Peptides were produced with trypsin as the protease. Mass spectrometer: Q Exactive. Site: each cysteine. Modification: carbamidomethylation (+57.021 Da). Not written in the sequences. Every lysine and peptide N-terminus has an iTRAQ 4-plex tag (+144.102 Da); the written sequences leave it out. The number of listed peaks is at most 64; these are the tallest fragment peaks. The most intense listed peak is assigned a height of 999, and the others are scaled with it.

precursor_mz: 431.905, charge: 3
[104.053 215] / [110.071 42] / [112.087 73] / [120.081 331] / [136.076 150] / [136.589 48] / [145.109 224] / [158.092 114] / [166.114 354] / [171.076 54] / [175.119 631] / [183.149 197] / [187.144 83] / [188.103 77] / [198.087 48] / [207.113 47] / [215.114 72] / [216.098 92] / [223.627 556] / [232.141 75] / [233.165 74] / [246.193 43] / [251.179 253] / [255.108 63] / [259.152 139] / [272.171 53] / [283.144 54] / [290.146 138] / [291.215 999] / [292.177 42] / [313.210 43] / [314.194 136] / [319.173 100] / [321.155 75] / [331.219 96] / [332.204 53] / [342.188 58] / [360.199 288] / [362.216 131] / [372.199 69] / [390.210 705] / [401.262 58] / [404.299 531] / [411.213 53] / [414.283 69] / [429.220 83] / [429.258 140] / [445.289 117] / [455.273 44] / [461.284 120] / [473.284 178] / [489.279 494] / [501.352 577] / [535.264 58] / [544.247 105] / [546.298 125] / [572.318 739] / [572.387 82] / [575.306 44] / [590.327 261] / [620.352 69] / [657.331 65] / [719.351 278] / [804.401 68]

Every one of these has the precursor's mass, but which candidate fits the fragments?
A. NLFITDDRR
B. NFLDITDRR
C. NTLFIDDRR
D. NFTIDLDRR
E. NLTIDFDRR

(C)
Matched b and y ions: 5 for A, 5 for B, 9 for C, 6 for D and 7 for E.

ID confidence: high, 99%
Identified fragments: y1+ at 175.12 | y3++ at 223.63 | y2++ at 166.11 | imm. F at 120.08 | b2+ at 360.20 | intact tag at 145.11 | b3+ at 473.28 | b1+ at 259.15 | y2-NH3+ at 314.19 | a3+ at 445.29 | y1-NH3+ at 158.09 | y4-NH3+ at 544.25 | y2+ at 331.22 | y3-NH3+ at 429.22 | imm. R-NH3 at 112.09 | y3-NH3++ at 215.11 | b4+ at 620.35 | y6-NH3+ at 804.40 | y5-NH3+ at 657.33 | b2-H2O+ at 342.19 | a2+ at 332.20 | y6++ at 411.21 | b3-H2O+ at 455.27 | y2-H2O+ at 313.21